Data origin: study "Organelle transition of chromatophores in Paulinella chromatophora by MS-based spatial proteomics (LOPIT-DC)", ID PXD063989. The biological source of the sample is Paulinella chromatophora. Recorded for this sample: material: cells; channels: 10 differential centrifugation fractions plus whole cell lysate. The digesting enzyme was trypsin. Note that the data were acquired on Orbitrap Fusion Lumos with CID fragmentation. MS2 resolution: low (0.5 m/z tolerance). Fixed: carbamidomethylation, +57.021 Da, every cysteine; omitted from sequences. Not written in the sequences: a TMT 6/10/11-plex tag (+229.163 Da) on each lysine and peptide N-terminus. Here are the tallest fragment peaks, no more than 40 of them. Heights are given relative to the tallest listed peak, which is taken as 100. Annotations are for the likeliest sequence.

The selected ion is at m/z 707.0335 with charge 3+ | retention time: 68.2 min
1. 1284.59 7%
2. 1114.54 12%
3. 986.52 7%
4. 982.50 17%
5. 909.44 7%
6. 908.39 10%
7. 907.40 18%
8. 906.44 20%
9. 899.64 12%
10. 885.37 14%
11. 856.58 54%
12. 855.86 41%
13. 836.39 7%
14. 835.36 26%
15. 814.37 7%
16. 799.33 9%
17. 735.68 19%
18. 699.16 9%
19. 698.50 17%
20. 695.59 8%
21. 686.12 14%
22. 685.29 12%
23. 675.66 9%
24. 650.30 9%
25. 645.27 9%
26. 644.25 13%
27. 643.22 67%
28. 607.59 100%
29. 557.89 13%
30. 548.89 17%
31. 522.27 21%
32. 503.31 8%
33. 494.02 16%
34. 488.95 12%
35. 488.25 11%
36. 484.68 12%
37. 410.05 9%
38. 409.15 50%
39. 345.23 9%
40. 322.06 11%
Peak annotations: 322.06 -> y2 | 409.15 -> y3 | 410.05 -> y3 isotope | 503.31 -> y9++ | 522.27 -> y4 | 548.89 -> b8-H2O++ | 557.89 -> b8++ | 607.59 -> b9++ | 643.22 -> b10++ | 650.30 -> y5 | 685.29 -> b4 | 735.68 -> b12++ | 799.33 -> b13++ | 814.37 -> b5 | 835.36 -> y7 | 836.39 -> y7 isotope | 855.86 -> b14++ | 885.37 -> b6 | 899.64 -> b15++ | 906.44 -> y8 | 986.52 -> b7 | 1114.54 -> b8 | 1284.59 -> b10
Top hit: VCPVEATQVAQGQISM(+15.99)R (confidence 99%)
Modified residues: oxidation on M16
Chemical formula: C85[13C]4H152N25[15N]O29S2
Monoisotopic mass: 2118.0764 Da
Precursor mass error: +1.0 ppm
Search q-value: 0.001
Measured neutral mass: 2118.079 Da